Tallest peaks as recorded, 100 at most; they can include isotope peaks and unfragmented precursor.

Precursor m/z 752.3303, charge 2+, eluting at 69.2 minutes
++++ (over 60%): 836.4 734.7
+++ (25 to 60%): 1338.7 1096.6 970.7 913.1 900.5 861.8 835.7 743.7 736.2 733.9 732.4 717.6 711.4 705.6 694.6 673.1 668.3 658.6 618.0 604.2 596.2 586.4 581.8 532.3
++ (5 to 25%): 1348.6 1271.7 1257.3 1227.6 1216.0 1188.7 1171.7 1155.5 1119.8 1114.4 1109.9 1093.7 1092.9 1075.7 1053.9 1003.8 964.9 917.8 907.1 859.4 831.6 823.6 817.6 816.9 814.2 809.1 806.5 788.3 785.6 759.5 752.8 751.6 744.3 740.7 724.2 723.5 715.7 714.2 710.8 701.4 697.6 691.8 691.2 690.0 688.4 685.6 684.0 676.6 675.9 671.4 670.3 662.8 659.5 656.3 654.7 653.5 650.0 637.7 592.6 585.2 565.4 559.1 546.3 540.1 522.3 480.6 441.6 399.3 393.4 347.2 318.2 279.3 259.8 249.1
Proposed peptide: FMEPVTMQESGTF (confidence 99%)
PTMs: none
Calculated monoisotopic mass: 1502.6422 Da
Matched intensity: 23%
Bonds covered: 7 of 12
Protein: Plexin-B2 (PLXNB2, O15031)
Protein positions: 709-721
Order not shown by the fragments: F1-M2, P4-V5, E9-T12
Ion assignments:
- 836.4: b7
- 604.2: b5
- 900.5: y8
- 1338.7: b12
- 586.4: b5-H2O
- 705.6: b6
- 668.3: y6
- 743.7: precursor-H2O²⁺
- 1096.6: y10
- 540.1: y5
- 522.3: y5-H2O
- 279.3: b2
- 249.1: y2-H2O

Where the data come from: Organism of origin: Homo sapiens. Sample details: strain: ABC-1; material: cells; health: lung adenocarcinoma. The proteins had been digested by trypsin. Fragmentation: CID; instrument: LTQ Orbitrap. Fragments were measured at unit resolution, so match them within 0.5 m/z.